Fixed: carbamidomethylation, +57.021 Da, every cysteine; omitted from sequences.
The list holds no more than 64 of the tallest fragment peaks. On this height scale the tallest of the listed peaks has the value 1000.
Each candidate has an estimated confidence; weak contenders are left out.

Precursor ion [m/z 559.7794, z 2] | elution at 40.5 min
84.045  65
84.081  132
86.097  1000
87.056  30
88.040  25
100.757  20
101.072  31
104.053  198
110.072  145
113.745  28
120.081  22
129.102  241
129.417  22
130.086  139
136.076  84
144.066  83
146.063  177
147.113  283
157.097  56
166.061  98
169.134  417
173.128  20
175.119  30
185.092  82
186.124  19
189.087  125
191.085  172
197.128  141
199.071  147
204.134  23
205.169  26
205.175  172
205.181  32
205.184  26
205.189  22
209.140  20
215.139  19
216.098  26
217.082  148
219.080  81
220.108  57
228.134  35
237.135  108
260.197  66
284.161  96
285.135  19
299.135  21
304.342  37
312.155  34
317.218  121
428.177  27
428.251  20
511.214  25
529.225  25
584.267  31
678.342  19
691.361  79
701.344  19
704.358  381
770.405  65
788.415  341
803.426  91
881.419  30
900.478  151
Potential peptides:
1) MSPVSNADGLK (confident, 99%)
Chemical formula: C46H79N13O17S
Backbone bonds with an ion: 6 of 10
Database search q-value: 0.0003
Precursor neutral mass: 1117.544 Da
Order not fixed by the main ion series: M1-S2, S5-D8
Assignments: y1 = 147.113; y2 = 260.197; y3 = 317.218; y7 = 704.358; y8 = 803.426; y9 = 900.478; b2 = 219.080; y1-H2O = 129.102; y1-NH3 = 130.086; a2 = 191.085; internal-SP-CO = 157.097; internal-PV-CO = 169.134; internal-SP = 185.092; internal-PV = 197.128; internal-SPV = 284.161; internal-PVSNAD = 584.267; K-NH3 immonium = 84.081; L/I immonium = 86.097; N immonium = 87.056; D immonium = 88.040; M immonium = 104.053

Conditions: Proteins were cut into peptides with trypsin. The instrument was Q Exactive.